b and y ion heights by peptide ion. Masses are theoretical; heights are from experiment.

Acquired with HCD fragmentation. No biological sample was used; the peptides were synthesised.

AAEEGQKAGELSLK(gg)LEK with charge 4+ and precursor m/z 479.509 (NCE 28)
143.081; 48 b2 / 147.113; 39 y1 / 272.124; 10 b3 / 276.155; 19 y2 / 316.192; 4 y4++ / 372.734; 16 y5++ / 389.239; 49 y3 / 401.167; 8 b4 / 416.250; 20 y6++ / 472.792; 7 y7++ /
486.225; 14 b10++ / 542.767; 8 b11++ / 548.637; 6 y14+++ / 565.824; 7 y9++ / 590.307; 7 b16+++ / 591.651; 8 y15+++ / 601.343; 12 y10++ / 615.330; 20 y16+++ / 631.377; 100 y4 / 665.390; 20 y11++ /
714.342; 7 b7 / 729.420; 11 y12++ / 744.461; 60 y5 / 757.930; 41 y13++ / 822.452; 33 y14++ / 831.493; 63 y6 / 944.578; 9 y7 / 971.443; 20 b10 / 1201.679; 7 y10

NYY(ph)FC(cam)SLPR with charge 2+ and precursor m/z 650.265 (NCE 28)
175.119; 14 y1 / 272.172; 73 y2 / 278.114; 23 b2 / 385.256; 19 y3 / 472.288; 33 y4 / 521.143; 41 b3 / 593.244; 40 y8++ / 632.318; 53 y5 / 668.212; 8 b4 / 779.387; 100 y6 /
1022.417; 97 y7 / 1185.480; 8 y8

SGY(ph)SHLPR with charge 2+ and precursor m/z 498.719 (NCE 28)
145.061; 5 b2 / 175.119; 10 y1 / 261.661; 4 y4++ / 272.172; 100 y2 / 305.177; 6 y5++ / 385.256; 43 y3 / 388.090; 24 b3 / 426.692; 28 y6++ / 455.203; 43 y7++ / 475.122; 8 b4 /
522.315; 27 y4 / 609.347; 34 y5 / 612.181; 31 b5 / 725.265; 37 b6 / 822.318; 1 b7 / 852.376; 13 y6 / 909.398; 4 y7

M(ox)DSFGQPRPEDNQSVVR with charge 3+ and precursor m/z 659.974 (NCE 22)
263.070; 32 b2 / 350.102; 11 b3 / 460.288; 2 y4 / 468.206; 3 b8++ / 497.170; 3 b4 / 522.259; 2 y9++ / 554.192; 2 b5 / 600.310; 2 y10++ / 648.836; 100 y11++ / 682.250; 9 b6 /
702.389; 3 y6 / 712.866; 8 y12++ / 741.376; 53 y13++ / 814.911; 37 y14++ / 858.427; 42 y15++ / 915.940; 11 y16++ / 1043.512; 2 y9

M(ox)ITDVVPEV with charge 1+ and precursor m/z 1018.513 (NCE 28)
261.127; 16 b2 / 344.182; 26 y3 / 362.174; 11 b3 / 443.250; 15 y4 / 477.201; 43 b4 / 576.270; 100 b5 / 675.338; 53 b6

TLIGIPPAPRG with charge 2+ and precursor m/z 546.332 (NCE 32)
215.139; 21 b2 / 297.672; 17 y6++ / 328.223; 3 b3 / 329.193; 2 y3 / 385.245; 17 b4 / 497.283; 7 y5 / 498.329; 2 b5 / 594.336; 100 y6 / 707.420; 3 y7 / 764.441; 23 y8 /
877.525; 15 y9

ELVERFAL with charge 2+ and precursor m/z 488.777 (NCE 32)
132.102; 22 y1 / 203.139; 6 y2 / 243.134; 16 b2 / 367.713; 4 y6++ / 506.309; 22 y4 / 627.346; 3 b5 / 635.351; 88 y5 / 734.420; 100 y6 / 774.414; 2 b6 / 845.452; 4 b7 /
847.504; 5 y7

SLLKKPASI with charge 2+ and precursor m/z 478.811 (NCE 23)
132.102; 7 y1 / 201.123; 83 b2 / 219.134; 25 y2 / 314.207; 19 b3 / 322.211; 5 y6++ / 369.747; 5 b7++ / 378.753; 100 y7++ / 387.224; 19 y4 / 413.263; 7 b8++ / 435.295; 18 y8++ /
515.319; 27 y5 / 570.397; 11 b5 / 643.414; 73 y6 / 738.487; 29 b7 / 756.498; 84 y7 / 825.519; 5 b8

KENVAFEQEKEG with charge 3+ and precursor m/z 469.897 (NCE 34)
205.082; 4 y2 / 258.145; 27 b2 / 271.650; 5 b5++ / 295.643; 3 y5++ / 333.177; 47 y3 / 372.188; 35 b3 / 433.698; 4 y7++ / 462.219; 31 y4 / 469.217; 4 y8++ / 471.256; 100 b4 /
542.293; 99 b5 / 590.278; 27 y5 / 689.362; 32 b6 / 719.321; 20 y6 / 818.404; 5 b7 / 866.389; 11 y7

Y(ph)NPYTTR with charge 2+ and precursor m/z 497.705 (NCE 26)
175.119; 2 y1 / 276.167; 5 y2 / 319.169; 28 y5++ / 358.080; 28 b2 / 376.190; 2 y6++ / 377.214; 11 y3 / 455.133; 1 b3 / 540.278; 7 y4 / 637.330; 100 y5 / 751.373; 1 y6

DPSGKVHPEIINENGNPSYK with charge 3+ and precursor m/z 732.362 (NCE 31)
147.113; 17 y1 / 199.108; 11 y3++ / 213.087; 21 b2 / 300.119; 14 b3 / 310.176; 24 y2 / 357.140; 2 b4 / 361.185; 5 b7++ / 397.208; 10 y3 / 409.711; 2 b8++ / 474.233; 100 b9++ /
485.235; 6 b5 / 494.261; 91 y4 / 511.731; 5 y9++ / 530.775; 60 b10++ / 568.273; 2 y10++ / 584.304; 13 b6 / 587.317; 22 b11++ / 608.304; 9 y5 / 644.338; 10 b12++ / 665.325; 29 y6 /
708.859; 9 b13++ / 721.363; 54 b7 / 737.862; 30 y13++ / 765.881; 2 b14++ / 779.368; 40 y7 / 794.392; 8 b15++ / 806.392; 9 y14++ / 851.413; 7 b16++ / 908.411; 30 y8 / 943.456; 2 b18++ /
947.458; 7 b9 / 948.484; 20 y17++ / 992.000; 25 y18++ / 1022.454; 66 y9 / 1060.542; 8 b10 / 1135.538; 31 y10 / 1173.626; 5 b11 / 1248.622; 15 y11 / 1377.664; 4 y12 / 1474.717; 11 y13